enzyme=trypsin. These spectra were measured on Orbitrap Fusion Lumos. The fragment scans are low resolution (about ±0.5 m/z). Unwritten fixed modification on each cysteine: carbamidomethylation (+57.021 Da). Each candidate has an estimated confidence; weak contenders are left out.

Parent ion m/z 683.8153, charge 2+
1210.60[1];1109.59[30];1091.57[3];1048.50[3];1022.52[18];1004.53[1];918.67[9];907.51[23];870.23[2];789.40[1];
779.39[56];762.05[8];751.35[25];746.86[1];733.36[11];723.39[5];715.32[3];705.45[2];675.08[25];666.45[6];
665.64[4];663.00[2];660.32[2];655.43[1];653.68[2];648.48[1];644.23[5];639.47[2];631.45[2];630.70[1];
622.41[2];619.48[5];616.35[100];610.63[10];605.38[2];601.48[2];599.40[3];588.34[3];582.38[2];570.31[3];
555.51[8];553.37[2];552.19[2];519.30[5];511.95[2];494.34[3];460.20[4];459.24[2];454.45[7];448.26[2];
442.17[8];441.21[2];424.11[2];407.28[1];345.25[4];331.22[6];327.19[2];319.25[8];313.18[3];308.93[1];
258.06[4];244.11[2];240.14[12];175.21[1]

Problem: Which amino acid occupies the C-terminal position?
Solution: R, that is, arginine.

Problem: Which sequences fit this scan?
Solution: (+42.01)-SQSDKYPAESGR
Est. probability: 0.99
Competing matches: none in contention

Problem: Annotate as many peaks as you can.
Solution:
- y6, 616.35
- y7, 779.39
- y10, 1109.59
- precursor-H2O++, 675.08
- b6, 751.35
- y8, 907.51
- y9, 1022.52
- b2-H2O, 240.14
- b6-H2O, 733.36
- y10++, 555.51
- b4-H2O, 442.17
- y3, 319.25
- y8++, 454.45
- a6, 723.39
- y11++, 619.48
- y5, 519.30
- b3, 345.25
- b4, 460.20
- b2, 258.06
- y10-H2O, 1091.57
- b5-H2O, 570.31
- b9, 1048.50
- b5, 588.34
- y6-NH3, 599.40
- y4, 448.26
- b3-H2O, 327.19
- y9++, 511.95
- y9-H2O, 1004.53